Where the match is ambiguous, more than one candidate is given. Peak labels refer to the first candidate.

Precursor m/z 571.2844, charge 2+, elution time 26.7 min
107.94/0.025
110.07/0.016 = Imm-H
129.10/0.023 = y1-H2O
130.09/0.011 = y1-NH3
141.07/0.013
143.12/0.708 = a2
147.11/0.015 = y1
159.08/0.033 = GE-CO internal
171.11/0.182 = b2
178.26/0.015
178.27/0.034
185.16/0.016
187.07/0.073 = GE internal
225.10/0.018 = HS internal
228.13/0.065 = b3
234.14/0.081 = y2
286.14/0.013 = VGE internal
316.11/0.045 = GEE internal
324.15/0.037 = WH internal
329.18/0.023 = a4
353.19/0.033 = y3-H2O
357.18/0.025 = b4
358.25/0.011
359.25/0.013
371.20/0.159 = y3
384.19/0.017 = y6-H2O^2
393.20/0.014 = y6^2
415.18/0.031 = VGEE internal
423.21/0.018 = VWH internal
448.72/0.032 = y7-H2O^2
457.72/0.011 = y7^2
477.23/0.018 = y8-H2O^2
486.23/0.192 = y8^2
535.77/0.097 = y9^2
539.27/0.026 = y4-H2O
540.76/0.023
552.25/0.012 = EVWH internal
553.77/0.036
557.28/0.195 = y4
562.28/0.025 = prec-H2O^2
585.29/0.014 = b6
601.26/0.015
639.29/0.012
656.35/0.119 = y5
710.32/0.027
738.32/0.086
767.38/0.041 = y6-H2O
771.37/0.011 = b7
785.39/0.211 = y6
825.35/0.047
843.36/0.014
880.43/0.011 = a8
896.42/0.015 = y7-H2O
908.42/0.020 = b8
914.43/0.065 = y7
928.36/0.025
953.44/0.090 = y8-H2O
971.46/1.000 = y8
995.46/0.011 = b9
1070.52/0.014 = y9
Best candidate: AVGEEVWHSK (99%)
Chemical formula: C51H76N14O16
Mass error: -1.9 ppm
Bond coverage: 9 of 9
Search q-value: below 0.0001
Protein match: Neural cell adhesion molecule 1 (NCAM1, A0A2I3NI70)
Location: 602-611
Observed mass: 1140.554 Da

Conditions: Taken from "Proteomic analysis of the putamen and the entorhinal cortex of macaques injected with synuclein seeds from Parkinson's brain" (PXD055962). Conditions of this sample: organism: Papio (baboon). Proteins were cut into peptides with trypsin. Fragmentation: HCD; instrument: Orbitrap Fusion Lumos.